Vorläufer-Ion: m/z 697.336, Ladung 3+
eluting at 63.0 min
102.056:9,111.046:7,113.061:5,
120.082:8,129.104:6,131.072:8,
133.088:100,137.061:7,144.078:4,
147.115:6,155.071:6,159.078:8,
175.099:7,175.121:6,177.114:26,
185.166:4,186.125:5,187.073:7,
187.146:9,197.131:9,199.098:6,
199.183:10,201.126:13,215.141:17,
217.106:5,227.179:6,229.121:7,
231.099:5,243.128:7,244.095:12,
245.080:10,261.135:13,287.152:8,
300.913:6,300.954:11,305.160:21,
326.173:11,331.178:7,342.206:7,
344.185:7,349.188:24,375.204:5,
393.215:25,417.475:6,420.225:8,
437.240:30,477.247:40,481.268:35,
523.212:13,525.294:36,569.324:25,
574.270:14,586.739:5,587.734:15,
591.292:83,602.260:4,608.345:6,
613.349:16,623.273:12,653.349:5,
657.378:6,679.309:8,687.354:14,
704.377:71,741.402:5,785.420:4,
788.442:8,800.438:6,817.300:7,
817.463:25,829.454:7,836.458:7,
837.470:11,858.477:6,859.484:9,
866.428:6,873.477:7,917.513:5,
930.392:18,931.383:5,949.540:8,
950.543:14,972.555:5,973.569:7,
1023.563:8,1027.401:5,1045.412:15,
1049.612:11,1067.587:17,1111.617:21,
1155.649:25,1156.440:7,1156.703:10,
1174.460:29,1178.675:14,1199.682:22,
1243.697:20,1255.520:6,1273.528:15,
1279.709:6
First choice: DAGLSFSDIDEVILNGGSTR and an aluminium ion in place of three protons (+23.958 Da), position not fixed by the fragments [high, 90%]
Explained peaks: y1 at 175.121, y4 at 420.225, y5 at 477.247, y6 at 591.292, y7 at 704.377, y8 at 817.463, b2 at 187.073, b3 at 244.095, b8 at 817.300, b9 at 930.392, b10 at 1045.412, b11 at 1174.460, b12 at 1273.528, y6-NH3 at 574.270, y7-NH3 at 687.354, y8-NH3 at 800.438, b10-H2O at 1027.401, b11-H2O at 1156.440, b12-H2O at 1255.520, a2 at 159.078, internal-EVI at 342.206, imm(E) at 102.056, imm(F) at 120.082

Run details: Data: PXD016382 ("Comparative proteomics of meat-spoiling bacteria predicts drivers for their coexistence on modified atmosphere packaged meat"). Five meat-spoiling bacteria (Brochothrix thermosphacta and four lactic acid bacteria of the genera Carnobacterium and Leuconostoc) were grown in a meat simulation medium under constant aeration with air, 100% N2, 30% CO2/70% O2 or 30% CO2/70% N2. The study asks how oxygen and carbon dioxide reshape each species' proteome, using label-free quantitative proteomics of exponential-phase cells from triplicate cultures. Recorded for this sample: material: bacterial cells; medium: meat simulation medium; time: exponential growth phase. Protease used: trypsin. Setup: Q Exactive HF-X, HCD.